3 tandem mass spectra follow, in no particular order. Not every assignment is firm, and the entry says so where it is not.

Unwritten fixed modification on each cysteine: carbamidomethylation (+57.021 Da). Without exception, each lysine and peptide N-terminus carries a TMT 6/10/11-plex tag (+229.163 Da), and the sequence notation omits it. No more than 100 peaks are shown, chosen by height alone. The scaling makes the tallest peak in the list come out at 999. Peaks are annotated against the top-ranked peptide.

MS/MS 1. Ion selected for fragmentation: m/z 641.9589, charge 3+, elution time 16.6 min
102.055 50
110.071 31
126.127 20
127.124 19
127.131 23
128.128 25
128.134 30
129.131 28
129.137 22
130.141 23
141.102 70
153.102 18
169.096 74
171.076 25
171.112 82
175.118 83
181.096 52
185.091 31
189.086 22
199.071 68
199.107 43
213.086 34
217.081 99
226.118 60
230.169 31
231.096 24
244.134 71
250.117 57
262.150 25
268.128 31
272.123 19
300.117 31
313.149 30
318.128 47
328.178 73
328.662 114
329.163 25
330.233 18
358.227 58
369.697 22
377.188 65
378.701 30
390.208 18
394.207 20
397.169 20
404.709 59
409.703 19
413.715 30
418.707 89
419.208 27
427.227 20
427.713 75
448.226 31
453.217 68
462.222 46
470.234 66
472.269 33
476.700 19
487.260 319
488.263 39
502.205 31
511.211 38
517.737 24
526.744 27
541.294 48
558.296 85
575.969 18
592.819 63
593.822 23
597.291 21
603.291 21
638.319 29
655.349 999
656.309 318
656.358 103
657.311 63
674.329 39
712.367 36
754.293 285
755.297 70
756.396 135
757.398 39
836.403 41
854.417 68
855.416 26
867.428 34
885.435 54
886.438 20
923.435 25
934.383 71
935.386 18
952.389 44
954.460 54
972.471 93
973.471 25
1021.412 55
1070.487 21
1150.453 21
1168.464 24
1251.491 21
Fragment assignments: 175.118 y1 | 262.150 y2 | 390.208 y3 | 487.260 y4 | 244.134 y4^2 | 558.296 y5 | 655.349 y6 | 328.178 y6^2 | 756.396 y7 | 378.701 y7^2 | 885.435 y8 | 972.471 y9 | 358.227 b1 | 472.269 b2 | 754.293 b4 | 952.389 b6 | 1168.464 b8 | 470.234 y4-NH3 | 638.319 y6-NH3 | 369.697 y7-H2O^2 | 867.428 y8-H2O | 954.460 y9-H2O | 541.294 b3-H3PO4 | 854.417 b6-H3PO4 | 934.383 b6-H2O | 1021.412 b7-H2O | 1070.487 b8-H3PO4 | 1150.453 b8-H2O | 330.233 a1 | 141.102 internal PA-CO | 169.096 internal PA | 171.076 internal TS-H2O | 171.112 internal PT-CO | 181.096 internal PT-H2O | 185.091 internal DP-CO | 189.086 internal TS | 199.071 internal SE-H2O | 199.107 internal PT | 213.086 internal DP | 217.081 internal SE | 226.118 internal PQ | 231.096 internal ET | 300.117 internal TSE-H2O | 313.149 internal PQS | 318.128 internal TSE | 394.207 internal PAPQ | 102.055 imm. E | 230.169 whole tag | 126.127 reporter ion | 127.124 reporter ion | 127.131 reporter ion | 128.128 reporter ion | 128.134 reporter ion | 129.131 reporter ion | 129.137 reporter ion | 130.141 reporter ion | 488.263 y4 13C | 656.358 y6 13C | 755.297 b4 13C | 757.398 y7 13C | 855.416 b6-H3PO4 13C | 886.438 y8 13C | 935.386 b6-H2O 13C | 973.471 y9 13C
Sequence: QNS(+79.97)DPTSETPAPQSR
Posterior probability: 99%
Explained intensity: 72%
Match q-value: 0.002
Protein match: non-specific serine/threonine protein kinase (mink1, A0A8M9QDG2)
Protein's organism: Danio rerio
Neutral mass: 1922.855 Da
Stretches of unproven order: S3-D4, P5-T6

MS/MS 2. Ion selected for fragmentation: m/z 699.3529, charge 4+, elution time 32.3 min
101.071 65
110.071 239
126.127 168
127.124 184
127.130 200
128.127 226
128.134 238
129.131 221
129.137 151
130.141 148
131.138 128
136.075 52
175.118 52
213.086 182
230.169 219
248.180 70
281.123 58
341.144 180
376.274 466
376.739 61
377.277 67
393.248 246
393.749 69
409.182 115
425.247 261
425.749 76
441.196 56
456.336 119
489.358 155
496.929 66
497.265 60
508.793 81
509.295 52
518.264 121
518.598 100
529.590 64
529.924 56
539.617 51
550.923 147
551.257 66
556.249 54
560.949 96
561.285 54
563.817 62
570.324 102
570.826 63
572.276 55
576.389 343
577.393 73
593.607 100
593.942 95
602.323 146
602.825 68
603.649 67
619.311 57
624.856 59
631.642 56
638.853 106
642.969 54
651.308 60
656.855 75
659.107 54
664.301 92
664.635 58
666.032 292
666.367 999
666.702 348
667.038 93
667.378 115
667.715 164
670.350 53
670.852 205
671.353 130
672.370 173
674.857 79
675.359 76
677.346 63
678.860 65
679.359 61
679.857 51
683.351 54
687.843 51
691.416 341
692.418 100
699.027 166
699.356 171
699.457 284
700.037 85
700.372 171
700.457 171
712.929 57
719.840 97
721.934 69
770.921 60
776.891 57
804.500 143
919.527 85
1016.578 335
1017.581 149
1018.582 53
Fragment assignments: 376.274 y1 | 489.358 y2 | 576.389 y3 | 691.416 y4 | 804.500 y5 | 919.527 y6 | 1016.578 y7 | 508.793 y7^2 | 678.860 y10^2 | 425.247 b3^2 | 651.308 b7^2 | 719.840 b8^2 | 550.923 b10^3 | 593.607 b11^3 | 664.301 b13^3 | 563.817 y8-H2O^2 | 670.350 y10-NH3^2 | 602.323 b7-H3PO4^2 | 670.852 b8-H3PO4^2 | 776.891 b10-H3PO4^2 | 674.857 precursor-H3PO4^4 | 683.351 precursor-CH4SO^4 | 341.144 internal PDQ | 441.196 internal PDID | 101.071 imm. Q | 110.071 imm. H | 230.169 whole tag | 126.127 reporter ion | 127.124 reporter ion | 127.130 reporter ion | 128.127 reporter ion | 128.134 reporter ion | 129.131 reporter ion | 129.137 reporter ion | 130.141 reporter ion | 131.138 reporter ion | 377.277 y1 13C | 425.749 b3^2 13C | 509.295 y7^2 13C | 551.257 b10^3 13C | 577.393 y3 13C | 593.942 b11^3 13C | 602.825 b7-H3PO4^2 13C | 664.635 b13^3 13C | 671.353 b8-H3PO4^2 13C | 679.359 y10^2 13C | 679.857 y10^2 13C2 | 692.418 y4 13C | 1017.581 y7 13C | 1018.582 y7 13C2
Sequence: KM(+15.99)N(+0.98)GS(+79.97)LDHPDQPDIDSIK
Posterior probability: 90%
Explained intensity: 53%
Neutral mass: 2793.382 Da
Stretches of unproven order: K1-N3, G4-D7, P9-D10

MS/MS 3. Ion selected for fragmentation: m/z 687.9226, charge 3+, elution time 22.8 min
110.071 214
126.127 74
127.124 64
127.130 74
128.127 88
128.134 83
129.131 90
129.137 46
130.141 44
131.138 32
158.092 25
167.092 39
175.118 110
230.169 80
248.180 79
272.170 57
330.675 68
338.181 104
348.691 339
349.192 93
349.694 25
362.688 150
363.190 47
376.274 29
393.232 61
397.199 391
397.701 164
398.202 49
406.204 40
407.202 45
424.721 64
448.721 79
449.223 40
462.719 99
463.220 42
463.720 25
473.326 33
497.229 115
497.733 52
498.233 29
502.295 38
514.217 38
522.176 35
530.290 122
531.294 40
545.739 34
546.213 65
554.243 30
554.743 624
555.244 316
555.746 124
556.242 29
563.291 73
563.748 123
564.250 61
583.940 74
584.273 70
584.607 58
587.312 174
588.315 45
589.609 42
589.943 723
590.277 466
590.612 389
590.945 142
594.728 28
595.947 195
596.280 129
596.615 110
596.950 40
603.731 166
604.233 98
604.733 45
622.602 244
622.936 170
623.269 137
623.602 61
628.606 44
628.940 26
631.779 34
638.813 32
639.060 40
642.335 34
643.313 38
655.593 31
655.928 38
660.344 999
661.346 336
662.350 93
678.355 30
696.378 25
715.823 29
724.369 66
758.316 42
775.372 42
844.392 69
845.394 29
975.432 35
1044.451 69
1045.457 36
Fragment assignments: none made
Sequence: none found
Neutral mass: 2060.746 Da

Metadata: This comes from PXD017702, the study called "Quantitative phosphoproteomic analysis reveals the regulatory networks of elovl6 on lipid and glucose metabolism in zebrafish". The sample is from Danio rerio. The enzyme used for digestion was trypsin. The instrument was Q Exactive Plus, and the fragmentation method was HCD.